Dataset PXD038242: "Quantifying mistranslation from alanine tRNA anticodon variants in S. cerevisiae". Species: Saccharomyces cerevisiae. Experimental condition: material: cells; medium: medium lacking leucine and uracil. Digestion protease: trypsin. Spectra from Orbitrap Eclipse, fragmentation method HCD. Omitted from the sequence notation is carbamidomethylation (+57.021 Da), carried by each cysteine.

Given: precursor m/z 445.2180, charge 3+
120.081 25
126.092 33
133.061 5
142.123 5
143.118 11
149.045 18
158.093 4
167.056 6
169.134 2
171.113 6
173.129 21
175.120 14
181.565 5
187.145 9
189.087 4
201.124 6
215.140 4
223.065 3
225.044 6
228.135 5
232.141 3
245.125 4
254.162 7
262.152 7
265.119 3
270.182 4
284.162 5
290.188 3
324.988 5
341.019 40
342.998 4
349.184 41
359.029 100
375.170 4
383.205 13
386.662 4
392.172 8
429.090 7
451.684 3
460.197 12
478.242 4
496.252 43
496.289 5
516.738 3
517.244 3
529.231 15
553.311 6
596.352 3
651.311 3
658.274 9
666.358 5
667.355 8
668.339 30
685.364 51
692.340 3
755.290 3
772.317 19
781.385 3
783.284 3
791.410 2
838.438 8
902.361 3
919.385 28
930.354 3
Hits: {"ITSIFNEHCGR": "99%"}
PTMs: only the fixed ones
Molecular formula: C56H88N18O18S
Precursor error: +5.8 ppm
Cleavages seen: 9 of 10
From protein: GRASP65 homolog protein 1 (GRH1, Q04410)
Position in protein: 112-122
Observed mass: 1332.632 Da
Annotation:
y1: 175.120
y2: 232.141
y3: 392.172
y4: 529.231
y4^2: 265.119
y5: 658.274
y6: 772.317
y6^2: 386.662
y7: 919.385
y7^2: 460.197
y8^2: 516.738
b2: 215.140
y1-NH3: 158.093
y6-NH3: 755.290
y7-NH3: 902.361
y7-NH3^2: 451.684
b3-H2O: 284.162
a2: 187.145
imm. F: 120.081
y8^2+i: 517.244